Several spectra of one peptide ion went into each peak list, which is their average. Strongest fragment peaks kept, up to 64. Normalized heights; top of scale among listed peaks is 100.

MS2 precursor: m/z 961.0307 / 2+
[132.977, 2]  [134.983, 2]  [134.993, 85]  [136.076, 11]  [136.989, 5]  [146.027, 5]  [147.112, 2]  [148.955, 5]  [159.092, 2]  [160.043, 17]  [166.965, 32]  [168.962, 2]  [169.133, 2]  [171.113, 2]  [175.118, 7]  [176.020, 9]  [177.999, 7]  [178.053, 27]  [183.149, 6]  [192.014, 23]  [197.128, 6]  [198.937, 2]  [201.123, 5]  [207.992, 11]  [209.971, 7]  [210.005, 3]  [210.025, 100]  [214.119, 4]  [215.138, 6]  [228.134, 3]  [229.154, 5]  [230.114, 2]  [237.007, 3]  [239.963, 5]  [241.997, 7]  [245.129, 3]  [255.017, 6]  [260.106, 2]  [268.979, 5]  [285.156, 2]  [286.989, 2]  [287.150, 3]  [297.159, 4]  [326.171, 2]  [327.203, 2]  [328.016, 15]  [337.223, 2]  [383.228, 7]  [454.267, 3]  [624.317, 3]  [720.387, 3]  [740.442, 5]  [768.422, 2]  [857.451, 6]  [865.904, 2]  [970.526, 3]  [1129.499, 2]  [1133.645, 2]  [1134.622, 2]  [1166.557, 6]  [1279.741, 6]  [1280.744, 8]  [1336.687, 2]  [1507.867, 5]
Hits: {"QWVN(deam)LPLVLHGASGLSTK": "good, 90%"}
PTMs: deamidation on N4
Elemental formula: C88H141N23O25
Residues whose order the peaks leave open: Q1-V3, N4-L5, P6-V8, G11-T17
Explained peaks:
[132.977, 2] [n/a]  [134.983, 2] [n/a]  [134.993, 85] [n/a]  [136.076, 11] [n/a]  [136.989, 5] [n/a]  [146.027, 5] [n/a]  [147.112, 2] [y1]  [148.955, 5] [n/a]  [159.092, 2] [W immonium]  [160.043, 17] [n/a]  [166.965, 32] [n/a]  [168.962, 2] [n/a]  [169.133, 2] [n/a]  [171.113, 2] [n/a]  [175.118, 7] [n/a]  [176.020, 9] [n/a]  [177.999, 7] [n/a]  [178.053, 27] [n/a]  [183.149, 6] [n/a]  [192.014, 23] [n/a]  [197.128, 6] [n/a]  [198.937, 2] [n/a]  [201.123, 5] [n/a]  [207.992, 11] [n/a]  [209.971, 7] [n/a]  [210.005, 3] [n/a]  [210.025, 100] [n/a]  [214.119, 4] [n/a]  [215.138, 6] [n/a]  [228.134, 3] [n/a]  [229.154, 5] [n/a]  [230.114, 2] [n/a]  [237.007, 3] [n/a]  [239.963, 5] [n/a]  [241.997, 7] [n/a]  [245.129, 3] [n/a]  [255.017, 6] [n/a]  [260.106, 2] [n/a]  [268.979, 5] [n/a]  [285.156, 2] [n/a]  [286.989, 2] [n/a]  [287.150, 3] [a2]  [297.159, 4] [n/a]  [326.171, 2] [n/a]  [327.203, 2] [n/a]  [328.016, 15] [n/a]  [337.223, 2] [n/a]  [383.228, 7] [n/a]  [454.267, 3] [n/a]  [624.317, 3] [b5-H2O]  [720.387, 3] [y8]  [740.442, 5] [n/a]  [768.422, 2] [n/a]  [857.451, 6] [y9]  [865.904, 2] [n/a]  [970.526, 3] [y10]  [1129.499, 2] [n/a]  [1133.645, 2] [n/a]  [1134.622, 2] [n/a]  [1166.557, 6] [n/a]  [1279.741, 6] [y13]  [1280.744, 8] [y13 isotope]  [1336.687, 2] [n/a]  [1507.867, 5] [y15]

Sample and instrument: This sample is of Escherichia coli origin. Which fragmentation method? HCD.